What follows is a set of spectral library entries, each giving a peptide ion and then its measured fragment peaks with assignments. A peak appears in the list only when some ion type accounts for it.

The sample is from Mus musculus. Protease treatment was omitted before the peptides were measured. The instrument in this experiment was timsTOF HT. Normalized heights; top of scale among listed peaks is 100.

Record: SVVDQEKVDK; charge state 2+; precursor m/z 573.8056
361.2083	23	y3
472.2443	27	y8-17^2
480.7546	100	y8^2
489.3041	38	y4
530.2880	41	y9^2
564.8028	40	precursor-18^2
729.3725	34	y6-17
960.5010	35	y8
Assignment confidence: very high, 98%

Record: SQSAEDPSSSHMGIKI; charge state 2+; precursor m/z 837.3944
216.0961	19	b2
260.1947	24	y2
285.1201	7	b3-18
288.1214	4	int SAE
303.1283	15	b3
356.1564	23	b4-18
357.1426	7	b4-17
374.1660	24	b4
403.1457	31	int SAED
430.3028	32	y4
475.2133	6	a5
485.1981	12	b5-18
503.2122	36	b5
528.7797	5	y10^2
561.3427	24	y5
600.2266	14	b6-18
601.2100	7	b6-17
618.2390	100	b6
650.8160	8	y12^2
686.3417	6	y13^2
698.4061	15	y6
720.8405	5	y14-18^2
729.8494	43	y14^2
771.8489	17	b15^2
772.3531	21	b15^2+i
785.4335	11	y7
802.3246	5	b8
828.3920	36	precursor-18^2
828.8713	4	precursor-17^2
828.8897	59	precursor-18^2+i
872.4634	8	y8
873.4719	8	y8+i
889.3486	6	b9
959.4941	5	y9
1056.5498	75	y10
1113.4429	6	b11
1171.5765	20	y11
1300.5942	7	y12
1371.6453	6	y13
1414.5781	5	b14
1458.6893	6	y14
Assignment confidence: very high, 99%

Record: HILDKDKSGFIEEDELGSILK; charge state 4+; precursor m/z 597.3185
223.1536	13	a2
260.1950	16	y2
315.7122	6	y6^2
346.2200	6	b3-18
373.2806	5	y3
460.3129	6	y4
504.9255	7	b13^3
517.3363	100	y5
543.2698	12	b14^3
571.3024	13	b10^2
627.8461	15	b11^2
630.4199	57	y6
692.3684	22	b12^2
722.3859	7	b6
756.8898	6	b13^2
759.4624	9	y7
814.3994	14	b14^2
874.4860	26	y8
878.9238	10	b15^2
879.4212	22	b15^2+i
Assignment confidence: very high, 99%

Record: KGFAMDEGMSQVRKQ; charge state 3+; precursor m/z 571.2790
275.1718	18	y2
373.2205	40	y6^2
431.2722	22	y3
438.7429	26	y7^2
458.7389	30	y8-17^2
467.2479	49	y8^2
530.3400	95	y4
535.2660	51	b5
565.2750	44	precursor-18^3
565.6108	70	precursor-17^3
645.8004	16	y11-18^2
650.2941	34	b6
654.8090	18	y11^2
658.3989	100	y5
690.3293	29	y12^2
719.3323	17	b13^2
745.4303	79	y6
763.8564	35	y13^2
783.3764	22	b14^2
792.3734	93	y14^2
836.3620	22	b8
967.4044	27	b9
Assignment confidence: very high, 99%